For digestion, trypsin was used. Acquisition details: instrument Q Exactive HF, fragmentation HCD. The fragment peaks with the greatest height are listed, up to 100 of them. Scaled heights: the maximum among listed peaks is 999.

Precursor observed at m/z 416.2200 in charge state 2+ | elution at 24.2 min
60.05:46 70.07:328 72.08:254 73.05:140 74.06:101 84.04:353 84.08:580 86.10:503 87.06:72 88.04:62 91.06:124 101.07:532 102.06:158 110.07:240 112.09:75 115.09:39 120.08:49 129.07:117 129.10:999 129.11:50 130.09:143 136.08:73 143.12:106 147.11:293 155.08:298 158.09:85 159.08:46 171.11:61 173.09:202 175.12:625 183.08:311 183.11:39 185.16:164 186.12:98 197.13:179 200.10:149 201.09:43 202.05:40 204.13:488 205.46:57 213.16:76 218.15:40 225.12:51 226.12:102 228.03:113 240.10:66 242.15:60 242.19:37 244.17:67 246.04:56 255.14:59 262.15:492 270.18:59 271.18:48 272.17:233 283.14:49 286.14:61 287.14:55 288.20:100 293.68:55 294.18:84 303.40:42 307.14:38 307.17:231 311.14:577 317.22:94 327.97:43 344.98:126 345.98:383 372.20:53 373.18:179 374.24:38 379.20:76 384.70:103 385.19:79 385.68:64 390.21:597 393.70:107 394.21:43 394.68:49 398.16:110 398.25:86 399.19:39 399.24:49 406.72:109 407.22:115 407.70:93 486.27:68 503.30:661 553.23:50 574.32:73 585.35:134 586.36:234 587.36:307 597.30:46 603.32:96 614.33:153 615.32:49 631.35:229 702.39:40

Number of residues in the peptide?
It contains 7 residues.

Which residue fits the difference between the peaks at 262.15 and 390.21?
Difference 128.06, in line with glutamine (Q) (residue mass 128.06).

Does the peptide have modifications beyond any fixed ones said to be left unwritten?
No, none.

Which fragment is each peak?
| m/z | ion |
|---|---|
| 175.12 | y1 |
| 262.15 | y2 |
| 390.21 | y3 |
| 503.30 | y4 |
| 631.35 | y5 |
| 702.39 | y6 |
| 201.09 | b2 |
| 158.09 | y1-NH3 |
| 372.20 | y3-H2O |
| 373.18 | y3-NH3 |
| 486.27 | y4-NH3 |
| 614.33 | y5-NH3 |
| 307.17 | y5-H2O++ |
| 183.08 | b2-H2O |
| 311.14 | b3-H2O |
| 102.06 | a1 |
| 173.09 | a2 |
| 407.22 | precursor-H2O++ |
| 60.05 | Imm-S |
| 84.04 | Imm-E-H2O |
| 86.10 | Imm-L/I |
| 101.07 | Imm-Q |
| 112.09 | Imm-R-NH3 |
| 129.11 | Imm-R |

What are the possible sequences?
1. EAQLQSR (confidence 98%)

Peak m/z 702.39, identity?
m/z 702.39 is due to y6, that is, the last 6 residues (AQLQSR), charge 1+.

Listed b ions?
b2.

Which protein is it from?
Large ribosomal subunit protein mL55 (MRPL55, Q7Z7F7), residues 97 to 103.